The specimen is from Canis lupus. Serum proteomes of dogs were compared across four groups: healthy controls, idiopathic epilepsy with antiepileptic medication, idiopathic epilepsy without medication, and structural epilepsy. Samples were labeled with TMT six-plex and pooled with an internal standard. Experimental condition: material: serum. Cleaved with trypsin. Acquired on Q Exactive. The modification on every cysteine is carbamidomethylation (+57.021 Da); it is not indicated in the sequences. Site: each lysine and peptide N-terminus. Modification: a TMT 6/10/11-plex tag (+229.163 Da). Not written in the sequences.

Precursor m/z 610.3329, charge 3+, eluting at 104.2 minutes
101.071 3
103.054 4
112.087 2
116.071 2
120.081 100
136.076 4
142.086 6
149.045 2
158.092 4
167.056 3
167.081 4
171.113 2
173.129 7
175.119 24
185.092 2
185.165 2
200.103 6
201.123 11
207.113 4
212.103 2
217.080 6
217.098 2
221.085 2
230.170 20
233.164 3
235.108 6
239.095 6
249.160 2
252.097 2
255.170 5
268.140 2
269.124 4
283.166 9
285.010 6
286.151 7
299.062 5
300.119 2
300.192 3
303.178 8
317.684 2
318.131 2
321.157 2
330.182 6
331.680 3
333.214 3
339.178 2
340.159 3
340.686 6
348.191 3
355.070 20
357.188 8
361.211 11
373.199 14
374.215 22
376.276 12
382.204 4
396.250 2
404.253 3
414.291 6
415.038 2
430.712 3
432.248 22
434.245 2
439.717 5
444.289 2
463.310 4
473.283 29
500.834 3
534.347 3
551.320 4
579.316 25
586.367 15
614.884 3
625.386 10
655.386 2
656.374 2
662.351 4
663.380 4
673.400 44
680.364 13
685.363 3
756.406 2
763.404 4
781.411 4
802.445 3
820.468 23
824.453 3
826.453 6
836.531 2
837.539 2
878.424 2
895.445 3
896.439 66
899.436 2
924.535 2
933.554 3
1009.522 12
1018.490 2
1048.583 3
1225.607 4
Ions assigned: 175.119 [y(1)], 303.178 [y(2)], 374.215 [y(3)], 473.283 [y(4)], 586.367 [y(5)], 673.400 [y(6)], 820.468 [y(7)], 933.554 [y(8)], 1048.583 [y(9)], 361.211 [b(1)], 432.248 [b(2)], 579.316 [b(3)], 680.364 [b(4)], 781.411 [b(5)], 896.439 [b(6)], 1009.522 [b(7)], 158.092 [y(1)-17], 286.151 [y(2)-17], 357.188 [y(3)-17], 655.386 [y(6)-18], 656.374 [y(6)-17], 662.351 [b(4)-18], 763.404 [b(5)-18], 878.424 [b(6)-18], 1225.607 [b(9)-18], 333.214 [a(1)], 404.253 [a(2)], 551.320 [a(3)], 171.113 [VA internal], 173.129 [SL-28 internal], 200.103 [AQ internal], 201.123 [SL internal], 207.113 [FS-28 internal], 217.080 [TD internal], 217.098 [FS-18 internal], 235.108 [FS internal], 300.119 [TTD-18 internal], 300.192 [SLV internal], 318.131 [TTD internal], 330.182 [LFS-18 internal], 348.191 [LFS internal], 101.071 [Imm-Q], 112.087 [Imm-R-17], 120.081 [Imm-F], 230.170 [intact tag]
Shortlist:
* MAFTTDLFSLVAQR | 0.99
Formula: C80[13C]4H134N19[15N]O23S; Mass error: +0.7 ppm; Matched intensity: 71%; Backbone bonds with an ion: 13 of 13; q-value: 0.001; Peptide ends: one end was not made by the enzyme; Order not fixed by the main ion series: none